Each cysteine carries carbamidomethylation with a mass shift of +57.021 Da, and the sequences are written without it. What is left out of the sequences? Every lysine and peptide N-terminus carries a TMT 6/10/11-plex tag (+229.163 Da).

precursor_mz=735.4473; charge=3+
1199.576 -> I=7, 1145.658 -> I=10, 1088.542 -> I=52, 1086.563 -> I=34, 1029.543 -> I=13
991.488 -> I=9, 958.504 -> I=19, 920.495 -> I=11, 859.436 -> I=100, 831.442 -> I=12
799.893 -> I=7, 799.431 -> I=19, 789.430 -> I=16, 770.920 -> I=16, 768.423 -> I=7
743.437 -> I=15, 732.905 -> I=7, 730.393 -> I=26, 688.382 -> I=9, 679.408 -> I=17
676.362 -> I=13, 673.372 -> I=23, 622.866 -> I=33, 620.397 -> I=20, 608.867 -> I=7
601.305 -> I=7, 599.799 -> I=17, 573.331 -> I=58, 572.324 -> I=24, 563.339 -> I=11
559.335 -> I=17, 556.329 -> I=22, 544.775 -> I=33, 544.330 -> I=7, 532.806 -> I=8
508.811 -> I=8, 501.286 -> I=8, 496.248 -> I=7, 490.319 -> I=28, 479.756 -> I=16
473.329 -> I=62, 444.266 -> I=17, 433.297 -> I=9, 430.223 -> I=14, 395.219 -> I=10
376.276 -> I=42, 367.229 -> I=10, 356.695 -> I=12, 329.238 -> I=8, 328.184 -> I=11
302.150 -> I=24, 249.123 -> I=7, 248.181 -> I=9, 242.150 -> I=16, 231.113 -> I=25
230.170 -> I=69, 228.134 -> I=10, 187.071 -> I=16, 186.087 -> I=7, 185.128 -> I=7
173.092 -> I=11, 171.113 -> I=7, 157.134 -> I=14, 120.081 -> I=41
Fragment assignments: 376.276 -> y1, 473.329 -> y2, 620.397 -> y3, 508.811 -> b6++, 1145.658 -> b7, 573.331 -> b7++, 622.866 -> b8++, 679.408 -> b9++, 743.437 -> b10++, 120.081 -> imm. F, 230.170 -> intact tag
Proposed peptides:
- DKGTVGEVLQVFPK (0.99)
PTMs: only the fixed ones
Calculated mass: 2203.3185 Da
Precursor mass error: +0.7 ppm
Bonds covered: 8 of 13
Taxon: Synechococcus elongatus
Precursor neutral mass: 2203.320 Da
Order not shown by the fragments: D1-G6

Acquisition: Sampled organism(s): Synechococcus elongatus PCC 7942 = FACHB-805. The digestion used trypsin. Instrument | Q Exactive HF.